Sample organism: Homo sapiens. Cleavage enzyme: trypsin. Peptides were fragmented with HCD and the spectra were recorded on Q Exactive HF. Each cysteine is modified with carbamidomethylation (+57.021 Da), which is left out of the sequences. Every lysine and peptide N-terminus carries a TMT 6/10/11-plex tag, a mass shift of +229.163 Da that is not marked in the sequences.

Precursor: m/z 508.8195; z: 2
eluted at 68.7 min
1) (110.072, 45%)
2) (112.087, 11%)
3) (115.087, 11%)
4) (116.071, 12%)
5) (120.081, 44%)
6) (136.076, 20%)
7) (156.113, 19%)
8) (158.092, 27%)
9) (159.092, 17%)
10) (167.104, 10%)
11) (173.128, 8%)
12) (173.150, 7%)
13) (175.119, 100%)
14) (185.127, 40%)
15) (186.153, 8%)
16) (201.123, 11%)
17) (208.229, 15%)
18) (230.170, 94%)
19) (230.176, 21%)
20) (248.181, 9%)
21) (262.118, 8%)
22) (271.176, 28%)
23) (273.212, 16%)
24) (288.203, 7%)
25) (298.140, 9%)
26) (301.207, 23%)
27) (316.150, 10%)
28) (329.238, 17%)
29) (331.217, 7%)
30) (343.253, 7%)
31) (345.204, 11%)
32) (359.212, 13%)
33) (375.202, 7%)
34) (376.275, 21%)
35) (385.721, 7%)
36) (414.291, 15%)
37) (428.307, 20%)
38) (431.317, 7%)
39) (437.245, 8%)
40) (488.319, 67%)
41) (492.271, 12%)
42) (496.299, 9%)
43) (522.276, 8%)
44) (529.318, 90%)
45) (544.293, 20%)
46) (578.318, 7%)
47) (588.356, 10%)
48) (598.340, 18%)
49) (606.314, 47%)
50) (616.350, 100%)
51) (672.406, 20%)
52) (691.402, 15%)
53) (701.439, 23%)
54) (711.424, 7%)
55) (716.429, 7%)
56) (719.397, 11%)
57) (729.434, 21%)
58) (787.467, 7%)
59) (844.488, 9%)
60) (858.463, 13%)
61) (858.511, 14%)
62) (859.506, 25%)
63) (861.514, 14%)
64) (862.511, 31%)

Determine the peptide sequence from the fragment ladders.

For the precursor at m/z 508.8195 in charge state 2+, the neutral mass is 1015.624 Da.

y series read C-terminus first; origin at water plus a proton (19.018):
y1 175.119: +156.101 = R
y2 288.203: +113.084 = L/I
y4 488.319: +200.116 = a gap (could be L/I + S, or T + V, in either order)
y6 716.429: +228.110 = a gap (could be D + L/I, or E + V, or M + P, in either order)
Gap from the last y ion to MH+: 300.20 = A with the terminal +229.16

In the b series, reading runs from the N-terminus and begins at a proton (1.007):
b1 301.207: +300.200 = A with the terminal +229.16
b2 414.291: +113.084 = L/I
b3 529.318: +115.027 = D
b4 616.350: +87.032 = S
b5 729.434: +113.084 = L/I
What remains between the final b ion and the whole peptide (MH+, less water)? 269.19 = a gap (could be L/I + R, in either order)

The match is the peptide ALDSILR. Its calculated mass is 1015.623 Da. These steps cannot tell L from I.

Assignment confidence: highly likely
Annotated peaks: 175.119 = y1 | 288.203 = y2 | 488.319 = y4 | 716.429 = y6 | 301.207 = b1 | 414.291 = b2 | 529.318 = b3 | 616.350 = b4 | 729.434 = b5 | 158.092 = y1-17 | 271.176 = y2-17 | 598.340 = b4-18 | 711.424 = b5-18 | 273.212 = a1 | 588.356 = a4 | 701.439 = a5 | 298.140 = internal-LDS-18 | 316.150 = internal-LDS | 112.087 = immonium R-17 | 230.170 = cleaved tag